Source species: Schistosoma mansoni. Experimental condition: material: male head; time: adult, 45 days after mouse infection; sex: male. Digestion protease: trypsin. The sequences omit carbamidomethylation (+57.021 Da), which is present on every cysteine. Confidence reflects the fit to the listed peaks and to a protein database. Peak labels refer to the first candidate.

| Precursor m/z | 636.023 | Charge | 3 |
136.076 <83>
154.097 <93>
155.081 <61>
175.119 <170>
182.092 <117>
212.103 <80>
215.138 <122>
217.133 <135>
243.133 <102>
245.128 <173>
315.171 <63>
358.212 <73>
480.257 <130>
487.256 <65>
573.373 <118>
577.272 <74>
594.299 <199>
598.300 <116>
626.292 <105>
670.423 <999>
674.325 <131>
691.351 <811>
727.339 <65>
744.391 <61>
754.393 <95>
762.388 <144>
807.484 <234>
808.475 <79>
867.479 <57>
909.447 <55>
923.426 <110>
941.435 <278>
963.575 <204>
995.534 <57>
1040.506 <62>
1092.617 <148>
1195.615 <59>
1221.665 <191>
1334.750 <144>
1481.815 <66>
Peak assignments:
175.119	y1
573.373	y5
670.423	y6
807.484	y7
963.575	y9
1092.617	y10
1221.665	y11
1334.750	y12
1481.815	y13
182.092	b2-H2O
358.212	internal PFL
487.256	internal PFLE
Assignment: QAKPFLEEGVHPSVIVR (prob. 99%)
Molecular formula: C87H140N24O24
Matched intensity: 41%
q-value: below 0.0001
Protein match: T-complex protein 1 subunit eta (A0A3Q0KPW4)
Stretches of unproven order: Q1-P4, G9-V10, S13-V16